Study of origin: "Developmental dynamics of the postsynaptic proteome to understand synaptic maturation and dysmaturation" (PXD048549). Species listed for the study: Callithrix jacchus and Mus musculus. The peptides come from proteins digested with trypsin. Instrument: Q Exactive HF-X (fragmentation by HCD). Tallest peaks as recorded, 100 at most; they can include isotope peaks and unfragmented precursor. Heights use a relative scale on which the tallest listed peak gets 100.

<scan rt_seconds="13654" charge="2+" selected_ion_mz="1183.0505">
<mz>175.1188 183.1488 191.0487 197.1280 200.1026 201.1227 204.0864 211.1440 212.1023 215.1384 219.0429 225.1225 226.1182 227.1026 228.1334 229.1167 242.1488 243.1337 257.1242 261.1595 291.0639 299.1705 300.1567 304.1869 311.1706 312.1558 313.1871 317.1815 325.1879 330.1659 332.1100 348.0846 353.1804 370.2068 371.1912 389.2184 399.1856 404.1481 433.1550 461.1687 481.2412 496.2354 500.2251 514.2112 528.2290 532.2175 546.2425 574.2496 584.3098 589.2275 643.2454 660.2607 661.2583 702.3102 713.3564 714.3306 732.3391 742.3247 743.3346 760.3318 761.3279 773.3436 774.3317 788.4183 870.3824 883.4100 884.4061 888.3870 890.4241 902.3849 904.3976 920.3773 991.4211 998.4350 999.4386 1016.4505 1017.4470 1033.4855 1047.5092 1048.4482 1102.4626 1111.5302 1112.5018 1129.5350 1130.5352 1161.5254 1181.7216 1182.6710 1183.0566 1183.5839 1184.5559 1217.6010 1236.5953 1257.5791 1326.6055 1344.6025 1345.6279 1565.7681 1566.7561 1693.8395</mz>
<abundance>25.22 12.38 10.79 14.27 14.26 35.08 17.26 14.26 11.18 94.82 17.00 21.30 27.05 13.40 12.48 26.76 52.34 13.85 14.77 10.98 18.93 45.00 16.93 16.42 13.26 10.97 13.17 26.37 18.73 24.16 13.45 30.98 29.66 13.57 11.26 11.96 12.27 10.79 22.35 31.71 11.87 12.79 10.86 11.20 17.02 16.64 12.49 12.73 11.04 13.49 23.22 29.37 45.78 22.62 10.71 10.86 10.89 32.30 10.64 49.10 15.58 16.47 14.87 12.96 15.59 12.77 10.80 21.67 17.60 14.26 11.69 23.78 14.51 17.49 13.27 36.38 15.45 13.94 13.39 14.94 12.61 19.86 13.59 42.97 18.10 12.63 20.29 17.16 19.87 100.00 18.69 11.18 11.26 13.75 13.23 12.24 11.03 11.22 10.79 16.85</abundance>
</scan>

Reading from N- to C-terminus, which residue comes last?
Valine, i.e. V.

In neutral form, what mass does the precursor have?
M = (m/z − 1.00728) × 2 = 2364.086 Da.

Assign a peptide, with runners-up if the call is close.
DLTSEDVQQLQSMLGC[Carboxymethyl]ELQAV
Assignment confidence: secure
Alternative assignments: none in contention

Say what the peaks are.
{"760.3318": "b7", "661.2583": "b6", "299.1705": "y3-H2O", "1129.5350": "b10", "1016.4505": "b9", "201.1227": "a2", "742.3247": "b7-H2O", "461.1687": "internal LGC[Carboxymethyl]E", "348.0846": "internal GC[Carboxymethyl]E", "353.1804": "internal ELQ-H2O", "229.1167": "b2", "317.1815": "y3", "330.1659": "b3", "643.2454": "b6-H2O", "702.3102": "y6-H2O", "433.1550": "internal TSED", "888.3870": "b8", "1111.5302": "b10-H2O", "1130.5352": "b10 iso1", "890.4241": "y8", "998.4350": "b9-H2O", "528.2290": "b5-H2O", "300.1567": "y3-NH3", "870.3824": "b8-H2O", "1017.4470": "b9 iso1", "1257.5791": "b11", "1112.5018": "b10-NH3", "370.2068": "internal QQL", "332.1100": "internal SED", "999.4386": "b9-H2O iso1", "1326.6055": "b12-H2O", "313.1871": "internal LQA", "546.2425": "b5", "399.1856": "b4-H2O", "1344.6025": "b12", "371.1912": "internal ELQ", "312.1558": "b3-H2O", "732.3391": "a7", "404.1481": "internal C[Carboxymethyl]EL", "743.3346": "b7-H2O iso1"}

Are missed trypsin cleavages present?
Missed sites: 0.

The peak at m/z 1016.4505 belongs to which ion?
For m/z 1016.4505, the assignment is b9: the first 9 residues (DLTSEDVQQ), charge 1+.